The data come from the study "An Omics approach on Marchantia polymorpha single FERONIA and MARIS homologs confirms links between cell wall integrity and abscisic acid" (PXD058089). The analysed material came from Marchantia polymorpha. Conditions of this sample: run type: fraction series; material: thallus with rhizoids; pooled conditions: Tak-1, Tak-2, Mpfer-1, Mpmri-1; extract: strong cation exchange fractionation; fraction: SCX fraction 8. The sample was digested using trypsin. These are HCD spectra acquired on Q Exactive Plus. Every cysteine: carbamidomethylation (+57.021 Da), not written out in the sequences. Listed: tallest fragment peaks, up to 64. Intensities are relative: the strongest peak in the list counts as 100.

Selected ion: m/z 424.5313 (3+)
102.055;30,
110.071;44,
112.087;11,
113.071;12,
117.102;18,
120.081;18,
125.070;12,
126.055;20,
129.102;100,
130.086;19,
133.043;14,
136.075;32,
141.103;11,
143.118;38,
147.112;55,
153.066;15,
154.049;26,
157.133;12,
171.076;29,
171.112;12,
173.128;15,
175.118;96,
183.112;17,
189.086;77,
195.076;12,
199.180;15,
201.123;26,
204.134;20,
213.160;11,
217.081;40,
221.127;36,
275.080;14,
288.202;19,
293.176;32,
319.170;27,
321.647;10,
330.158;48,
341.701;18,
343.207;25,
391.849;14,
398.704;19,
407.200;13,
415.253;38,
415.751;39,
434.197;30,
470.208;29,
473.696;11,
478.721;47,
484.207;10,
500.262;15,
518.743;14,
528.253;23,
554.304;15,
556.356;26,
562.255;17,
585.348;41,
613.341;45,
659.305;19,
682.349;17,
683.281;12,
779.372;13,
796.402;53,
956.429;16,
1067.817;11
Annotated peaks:
175.12	y1 +R
288.20	y2 +I
554.30	y4 +EH
796.40	y6 +NQ
398.70	y6²⁺
956.43	y7 +C
478.72	y7²⁺
528.25	y8²⁺ +V
217.08	b2 +SE
779.37	y6-NH3
470.21	y7-NH3²⁺
189.09	a2
102.06	imm E
110.07	imm H
112.09	imm R-NH3
133.04	imm C(cam)
ID: SEVCNQEHIR (99%)
Precursor error: -0.3 ppm
Explained intensity: 33%
Bonds covered: 6 of 9
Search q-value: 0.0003
Measured neutral mass: 1270.572 Da